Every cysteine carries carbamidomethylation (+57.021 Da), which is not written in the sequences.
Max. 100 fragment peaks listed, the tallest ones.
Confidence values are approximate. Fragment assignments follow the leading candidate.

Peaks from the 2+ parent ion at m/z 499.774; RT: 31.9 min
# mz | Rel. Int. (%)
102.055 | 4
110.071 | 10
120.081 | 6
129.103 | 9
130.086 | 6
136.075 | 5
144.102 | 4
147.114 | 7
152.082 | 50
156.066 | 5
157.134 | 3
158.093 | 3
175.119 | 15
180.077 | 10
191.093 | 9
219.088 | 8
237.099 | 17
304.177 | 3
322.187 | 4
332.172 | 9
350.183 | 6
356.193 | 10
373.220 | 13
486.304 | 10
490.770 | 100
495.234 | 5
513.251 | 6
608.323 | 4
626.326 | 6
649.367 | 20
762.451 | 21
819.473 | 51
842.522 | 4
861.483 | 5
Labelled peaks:
mz,ion
175.119,y1
373.220,y3
486.304,y4
649.367,y5
762.451,y6
819.473,y7
180.077,b1
237.099,b2
350.183,b3
513.251,b4
626.326,b5
158.093,y1-NH3
356.193,y3-NH3
219.088,b2-H2O
332.172,b3-H2O
495.234,b4-H2O
608.323,b5-H2O
152.082,a1
322.187,a3
490.770,parent-H2O²⁺
110.071,Imm-H
136.075,Imm-Y
Leading candidate: (ac)-HGLYLPTR
Posterior probability: 0.99
PTMs: acetylation on the N-terminus | Molecular formula: C46H71N13O12 | Monoisotopic mass: 997.5345 Da | Backbone bonds with an ion: 6 of 7 | From protein: Fatty acid synthase (FASN, P49327) | Protein positions: 1044-1051 | Precursor neutral mass: 997.533 Da

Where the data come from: The sample analysed here came from Homo sapiens. Protease for the digest: trypsin. Acquired with HCD fragmentation.